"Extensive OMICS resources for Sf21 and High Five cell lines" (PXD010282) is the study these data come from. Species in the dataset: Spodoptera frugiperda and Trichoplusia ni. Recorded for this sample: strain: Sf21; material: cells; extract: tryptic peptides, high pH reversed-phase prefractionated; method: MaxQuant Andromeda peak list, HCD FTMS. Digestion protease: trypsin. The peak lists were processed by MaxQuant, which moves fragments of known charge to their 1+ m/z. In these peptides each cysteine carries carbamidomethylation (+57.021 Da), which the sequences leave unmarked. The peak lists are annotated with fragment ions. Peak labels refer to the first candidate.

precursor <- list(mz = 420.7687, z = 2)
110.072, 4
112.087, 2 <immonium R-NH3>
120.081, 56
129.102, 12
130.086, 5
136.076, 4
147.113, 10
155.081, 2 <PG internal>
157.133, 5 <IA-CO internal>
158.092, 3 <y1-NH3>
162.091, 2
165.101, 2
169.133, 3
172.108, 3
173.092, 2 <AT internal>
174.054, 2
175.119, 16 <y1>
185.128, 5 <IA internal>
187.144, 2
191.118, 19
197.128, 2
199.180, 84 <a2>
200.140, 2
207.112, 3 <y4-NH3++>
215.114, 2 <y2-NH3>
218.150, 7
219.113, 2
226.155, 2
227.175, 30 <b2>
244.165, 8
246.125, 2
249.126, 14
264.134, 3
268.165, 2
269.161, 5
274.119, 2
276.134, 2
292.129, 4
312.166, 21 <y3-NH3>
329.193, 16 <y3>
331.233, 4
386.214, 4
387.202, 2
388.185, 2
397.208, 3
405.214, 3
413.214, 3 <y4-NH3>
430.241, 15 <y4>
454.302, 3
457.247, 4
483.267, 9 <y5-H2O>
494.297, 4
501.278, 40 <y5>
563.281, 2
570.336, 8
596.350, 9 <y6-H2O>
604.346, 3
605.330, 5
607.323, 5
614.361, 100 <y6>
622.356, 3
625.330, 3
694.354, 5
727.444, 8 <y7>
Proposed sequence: IIIATPGR
Confidence in the match: 50%
Next best: ILIATPGR, 50%
Leucine and isoleucine cannot be told apart here.